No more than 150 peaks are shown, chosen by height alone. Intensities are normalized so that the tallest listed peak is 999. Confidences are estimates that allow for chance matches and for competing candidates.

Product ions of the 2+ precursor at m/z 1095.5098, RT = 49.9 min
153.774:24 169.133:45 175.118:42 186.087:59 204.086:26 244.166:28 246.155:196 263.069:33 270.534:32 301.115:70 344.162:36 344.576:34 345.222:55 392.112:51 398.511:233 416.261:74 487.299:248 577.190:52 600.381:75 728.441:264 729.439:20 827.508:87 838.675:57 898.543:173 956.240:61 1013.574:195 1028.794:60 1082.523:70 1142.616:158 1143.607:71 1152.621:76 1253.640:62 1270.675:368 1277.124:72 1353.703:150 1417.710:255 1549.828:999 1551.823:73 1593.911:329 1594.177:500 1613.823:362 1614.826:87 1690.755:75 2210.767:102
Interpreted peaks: 175.118 = y(1), 246.155 = y(2), 345.222 = y(3), 416.261 = y(4), 487.299 = y(5), 600.381 = y(6), 728.441 = y(7), 827.508 = y(8), 898.543 = y(9), 1013.574 = y(10), 1142.616 = y(11), 1270.675 = y(12), 1417.710 = y(13), 1613.823 = y(15), 186.087 = b(2), 301.115 = b(3), 577.190 = b(5), 1253.640 = y(12)-NH3, 1353.703 = y(13)-CH4SO, 1549.828 = y(15)-CH4SO, 263.069 = int(DM(ox)), 344.162 = int(PVM(ox)), 392.112 = int(DM(ox)E), 729.439 = y(7) iso1, 1614.826 = y(15) iso1
Rank 1: NADM(ox)EPVM(ox)QEDAVQIAAVAR [99%]
Matched intensity: 68%
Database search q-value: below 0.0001
Neutral mass: 2189.005 Da
Stretches of unproven order: N1-A2, M4-E5, P6-V7

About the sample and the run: Derived from Schistosoma mansoni. The protease here was trypsin. The peptides were measured on Q Exactive HF.